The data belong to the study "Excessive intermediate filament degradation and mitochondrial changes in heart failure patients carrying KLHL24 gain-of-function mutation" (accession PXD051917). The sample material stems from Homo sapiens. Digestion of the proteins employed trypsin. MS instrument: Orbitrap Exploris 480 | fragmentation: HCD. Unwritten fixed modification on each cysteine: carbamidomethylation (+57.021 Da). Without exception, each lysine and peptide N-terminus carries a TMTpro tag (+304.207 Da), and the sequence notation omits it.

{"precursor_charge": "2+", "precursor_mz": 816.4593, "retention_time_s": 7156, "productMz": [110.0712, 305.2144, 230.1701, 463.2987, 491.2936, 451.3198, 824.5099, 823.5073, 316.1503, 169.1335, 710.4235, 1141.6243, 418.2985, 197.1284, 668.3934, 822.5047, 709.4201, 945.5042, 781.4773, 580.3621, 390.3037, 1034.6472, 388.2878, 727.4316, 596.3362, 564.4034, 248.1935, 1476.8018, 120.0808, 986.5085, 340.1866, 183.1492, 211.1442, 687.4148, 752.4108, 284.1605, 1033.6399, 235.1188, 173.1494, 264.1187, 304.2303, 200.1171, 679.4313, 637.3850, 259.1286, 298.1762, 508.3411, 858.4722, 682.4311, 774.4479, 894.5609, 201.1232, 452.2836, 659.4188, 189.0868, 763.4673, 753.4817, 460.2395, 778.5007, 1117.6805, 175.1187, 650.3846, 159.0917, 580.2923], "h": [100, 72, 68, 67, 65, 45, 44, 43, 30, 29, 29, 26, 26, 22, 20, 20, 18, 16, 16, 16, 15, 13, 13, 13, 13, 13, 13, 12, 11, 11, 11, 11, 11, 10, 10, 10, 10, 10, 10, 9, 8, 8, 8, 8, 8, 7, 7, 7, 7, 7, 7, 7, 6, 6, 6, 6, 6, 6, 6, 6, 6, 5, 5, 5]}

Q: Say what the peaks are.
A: {"y1 +K": 451.3198, "y2 +E": 580.3621, "y3 +F": 727.4316, "y4 +M": 858.4722, "y5 +S": 945.5042, "y7 +PV": 1141.6243, "b1 +W": 491.2936, "b3 +PV": 687.4148, "b4 +S": 774.4479, "y3-H2O": 709.4201, "a1": 463.2987, "a3": 659.4188, "int PVS": 284.1605, "imm F": 120.0808, "imm W": 159.0917, "cleaved tag": 305.2144}

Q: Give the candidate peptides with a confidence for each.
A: WPVSMFEK (confidence 99%)
Another precursor seems to contribute: FGSLLPIHPVTSG [z=2] - y3 264.1187, y5 460.2395, b3 596.3362, b5 822.5047